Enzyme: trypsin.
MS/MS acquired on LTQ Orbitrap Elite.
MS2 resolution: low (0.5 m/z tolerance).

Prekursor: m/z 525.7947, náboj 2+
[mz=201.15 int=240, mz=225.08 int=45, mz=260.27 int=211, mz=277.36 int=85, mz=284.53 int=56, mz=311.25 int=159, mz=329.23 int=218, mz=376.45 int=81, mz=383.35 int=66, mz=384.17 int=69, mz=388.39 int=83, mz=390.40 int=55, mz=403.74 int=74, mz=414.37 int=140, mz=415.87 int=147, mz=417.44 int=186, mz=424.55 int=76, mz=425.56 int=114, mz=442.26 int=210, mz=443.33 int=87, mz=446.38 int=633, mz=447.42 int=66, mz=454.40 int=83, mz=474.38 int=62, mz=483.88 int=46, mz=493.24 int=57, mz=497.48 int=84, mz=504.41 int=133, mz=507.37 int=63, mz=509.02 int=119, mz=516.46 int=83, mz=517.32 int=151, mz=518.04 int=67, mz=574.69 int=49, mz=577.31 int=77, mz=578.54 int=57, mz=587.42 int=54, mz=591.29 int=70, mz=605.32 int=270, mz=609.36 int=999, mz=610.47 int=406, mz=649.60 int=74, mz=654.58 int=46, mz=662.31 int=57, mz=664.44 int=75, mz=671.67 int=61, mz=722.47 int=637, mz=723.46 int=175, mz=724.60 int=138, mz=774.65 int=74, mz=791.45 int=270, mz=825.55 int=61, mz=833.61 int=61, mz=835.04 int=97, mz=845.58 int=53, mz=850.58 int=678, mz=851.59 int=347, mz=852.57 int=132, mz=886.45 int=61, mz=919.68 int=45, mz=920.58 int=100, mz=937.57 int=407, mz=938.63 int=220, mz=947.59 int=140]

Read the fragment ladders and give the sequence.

Precursor m/z = 525.7947, charge = 2+, neutral mass = 1049.575 Da.

y series, read from the C-terminus, beginning at water plus a proton (19.018):
y2 260.27: +241.25 = a gap that may be K/Q + L/I (this step gives no order)
y ion 446.38: +186.11 = a gap that may be W, or A + D, or E + G, or S + V (this step gives no order)
y ion 609.36: +162.98 = Y
y ion 722.47: +113.11 = L/I
y ion 850.58: +128.11 = K/Q
y ion 937.57: +86.99 = S
Final y -> MH+: 113.01 = L/I

b fragments, read from the N-terminus, starting with one proton (1.007):
b2 201.15: +200.14 = a gap that may be A + E, or C + P, or L/I + S, or T + V (this step gives no order)
b3 329.23: +128.08 = K/Q
b4 442.26: +113.03 = L/I
b5 605.32: +163.06 = Y
b6 662.31: +56.99 = G
b7 791.45: +129.14 = E
Mass difference, last b ion to MH+ minus H2O: 241.12 = a gap that may be K/Q + L/I (this step gives no order)

Combined: LS(K/Q)LYGE[gap 241.25]. These steps give only the mass of each gap. L stands for leucine or isoleucine, which have the same mass.

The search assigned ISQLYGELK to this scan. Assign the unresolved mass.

241.25 Da is LK, whose residues add up to 241.179.
The whole peptide comes to 1049.576 Da, against 1049.575 measured.

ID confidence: very strong
Matched peaks:
- 260.27: y2 +LK
- 446.38: y4 +GE
- 609.36: y5 +Y
- 722.47: y6 +L
- 850.58: y7 +Q
- 937.57: y8 +S
- 201.15: b2 +IS
- 329.23: b3 +Q
- 442.26: b4 +L
- 605.32: b5 +Y
- 662.31: b6 +G
- 791.45: b7 +E
- 591.29: y5-H2O
- 311.25: b3-H2O
- 587.42: b5-H2O
- 886.45: b8-H2O
- 443.33: b4 isotope
- 447.42: y4 isotope
- 610.47: y5 isotope
- 723.46: y6 isotope
- 851.59: y7 isotope
- 938.63: y8 isotope